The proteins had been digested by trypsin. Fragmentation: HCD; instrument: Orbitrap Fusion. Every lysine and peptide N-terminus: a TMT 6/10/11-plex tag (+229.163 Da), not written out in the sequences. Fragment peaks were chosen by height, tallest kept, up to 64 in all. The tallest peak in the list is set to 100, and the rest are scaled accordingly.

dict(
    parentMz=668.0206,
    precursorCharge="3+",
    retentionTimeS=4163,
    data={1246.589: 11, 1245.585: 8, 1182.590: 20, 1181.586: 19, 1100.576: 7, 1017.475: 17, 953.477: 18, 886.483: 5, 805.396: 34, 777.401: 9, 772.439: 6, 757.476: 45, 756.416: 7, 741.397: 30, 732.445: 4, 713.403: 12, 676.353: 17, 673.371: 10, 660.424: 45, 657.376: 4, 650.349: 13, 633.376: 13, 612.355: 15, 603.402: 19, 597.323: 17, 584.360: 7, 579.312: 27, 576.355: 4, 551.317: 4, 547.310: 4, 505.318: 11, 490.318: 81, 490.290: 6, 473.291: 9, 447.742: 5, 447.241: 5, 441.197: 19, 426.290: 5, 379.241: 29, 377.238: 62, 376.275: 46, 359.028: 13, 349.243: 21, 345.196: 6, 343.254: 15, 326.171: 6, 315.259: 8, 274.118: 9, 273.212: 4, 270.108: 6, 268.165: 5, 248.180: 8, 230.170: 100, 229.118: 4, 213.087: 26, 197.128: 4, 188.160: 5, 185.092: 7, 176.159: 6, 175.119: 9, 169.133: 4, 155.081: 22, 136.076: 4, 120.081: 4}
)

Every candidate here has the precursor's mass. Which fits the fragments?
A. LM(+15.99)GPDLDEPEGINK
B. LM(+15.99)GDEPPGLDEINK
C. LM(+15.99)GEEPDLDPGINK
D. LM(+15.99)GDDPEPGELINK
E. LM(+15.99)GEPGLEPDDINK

Select C (LM(+15.99)GEEPDLDPGINK).

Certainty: 99%
Annotation:
  376.275 y(1)+ +K
  490.318 y(2)+ +N
  603.402 y(3)+ +I
  660.424 y(4)+ +G
  757.476 y(5)+ +P
  379.241 y(5)++
  343.254 b(1)+ +L
  490.290 b(2)+ +M(+15.99)
  547.310 b(3)+ +G
  676.353 b(4)+ +E
  805.396 b(5)+ +E
  1017.475 b(7)+ +PD
  1245.585 b(9)+ +LD
  473.291 y(2)-NH3+
  426.290 b(2)-CH4SO+
  612.355 b(4)-CH4SO+
  741.397 b(5)-CH4SO+
  953.477 b(7)-CH4SO+
  1181.586 b(9)-CH4SO+
  315.259 a(1)+
  777.401 a(5)+
  268.165 internal PGI
  270.108 internal DPG
  326.171 internal PDL
  441.197 internal PDLD
  230.170 cleaved tag
  1182.590 b(9)-CH4SO+ isotope
  1246.589 b(9)+ isotope